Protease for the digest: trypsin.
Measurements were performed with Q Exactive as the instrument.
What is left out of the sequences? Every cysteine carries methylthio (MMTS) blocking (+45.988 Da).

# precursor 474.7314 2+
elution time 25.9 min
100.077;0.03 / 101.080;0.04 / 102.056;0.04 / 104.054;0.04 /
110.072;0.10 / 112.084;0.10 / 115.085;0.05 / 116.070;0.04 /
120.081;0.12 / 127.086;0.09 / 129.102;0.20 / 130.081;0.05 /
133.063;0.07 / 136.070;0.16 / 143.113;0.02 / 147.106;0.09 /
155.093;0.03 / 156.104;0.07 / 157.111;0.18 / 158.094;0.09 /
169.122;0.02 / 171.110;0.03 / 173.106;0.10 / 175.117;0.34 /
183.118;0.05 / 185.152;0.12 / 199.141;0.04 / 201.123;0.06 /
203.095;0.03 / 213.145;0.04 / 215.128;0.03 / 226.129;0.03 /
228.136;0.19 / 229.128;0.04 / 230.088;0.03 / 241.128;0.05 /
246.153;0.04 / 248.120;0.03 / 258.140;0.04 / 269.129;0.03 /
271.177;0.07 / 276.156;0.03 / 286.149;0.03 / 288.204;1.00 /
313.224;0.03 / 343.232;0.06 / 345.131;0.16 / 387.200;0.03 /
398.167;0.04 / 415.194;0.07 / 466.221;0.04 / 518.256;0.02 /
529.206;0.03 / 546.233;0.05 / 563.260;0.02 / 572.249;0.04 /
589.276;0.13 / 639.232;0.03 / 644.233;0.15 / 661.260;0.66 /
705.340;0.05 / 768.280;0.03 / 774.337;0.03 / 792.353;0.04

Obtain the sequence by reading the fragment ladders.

The neutral mass is 947.448 Da for the 2+ precursor at m/z 474.7314.

y series, read from the C-terminus, beginning at water plus a proton (19.018):
y1 175.117: +156.099 = R
y2 288.204: +113.087 = L/I
y? 792.353: +504.149 = a gap (residues unknown)
Intact peptide (MH+) less the final y ion: 156.10 = R

b-ion series, N-terminus onward, starting at 1.007 (a proton):
b2 286.149: +285.142 = tentatively E + R, or V + W, order unknown
b3 415.194: +129.045 = E
b4 546.233: +131.039 = M
b5 661.260: +115.027 = D
b6 774.337: +113.077 = L/I
Beyond the last b ion, up to the whole peptide (MH+, less water): 156.11 = R

Across the two ladders, b 286.149 to the complement of y 792.353: 129.04 = E

The matched peptide is REEMDLR, calculated mass 947.449 Da. The masses do not tell L from I, so that choice is not read from the ladders.

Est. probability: 99%
Explained peaks:
102.056 → immonium E
104.054 → immonium M
158.094 → y(1)-NH3
175.117 → y(1)
269.129 → b(2)-NH3
271.177 → y(2)-NH3
286.149 → b(2)
288.204 → y(2)
387.200 → a(3)
398.167 → b(3)-NH3
415.194 → b(3)
466.221 → precursor-NH3^2
529.206 → b(4)-NH3
546.233 → b(4)
644.233 → b(5)-NH3
661.260 → b(5)
774.337 → b(6)
792.353 → y(6)